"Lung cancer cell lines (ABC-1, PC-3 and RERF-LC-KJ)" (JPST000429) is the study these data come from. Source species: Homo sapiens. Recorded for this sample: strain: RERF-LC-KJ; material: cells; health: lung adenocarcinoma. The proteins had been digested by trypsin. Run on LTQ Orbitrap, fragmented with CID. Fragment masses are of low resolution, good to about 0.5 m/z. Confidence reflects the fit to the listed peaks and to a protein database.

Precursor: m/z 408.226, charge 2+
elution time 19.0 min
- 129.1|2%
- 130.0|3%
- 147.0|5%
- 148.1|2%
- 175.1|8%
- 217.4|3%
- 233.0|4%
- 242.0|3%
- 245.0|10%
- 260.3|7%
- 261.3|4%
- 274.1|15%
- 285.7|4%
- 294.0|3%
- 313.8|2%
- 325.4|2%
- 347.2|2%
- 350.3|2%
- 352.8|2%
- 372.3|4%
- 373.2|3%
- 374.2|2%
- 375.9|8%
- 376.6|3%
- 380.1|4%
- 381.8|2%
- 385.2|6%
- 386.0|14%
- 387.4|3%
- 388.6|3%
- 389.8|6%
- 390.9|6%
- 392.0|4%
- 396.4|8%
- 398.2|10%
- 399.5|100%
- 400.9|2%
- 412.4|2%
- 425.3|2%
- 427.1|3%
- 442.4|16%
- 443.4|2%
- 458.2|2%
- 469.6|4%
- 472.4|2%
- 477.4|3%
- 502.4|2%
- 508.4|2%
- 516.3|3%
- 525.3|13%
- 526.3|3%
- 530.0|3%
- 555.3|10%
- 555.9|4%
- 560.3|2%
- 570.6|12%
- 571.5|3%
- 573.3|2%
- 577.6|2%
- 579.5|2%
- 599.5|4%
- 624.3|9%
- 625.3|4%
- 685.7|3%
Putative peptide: M[Oxidation]IHGTIK - 0.55
Assignments: y1 147.0, y2 260.3, b3 398.2, precursor-H2O^2 399.5, y5 555.3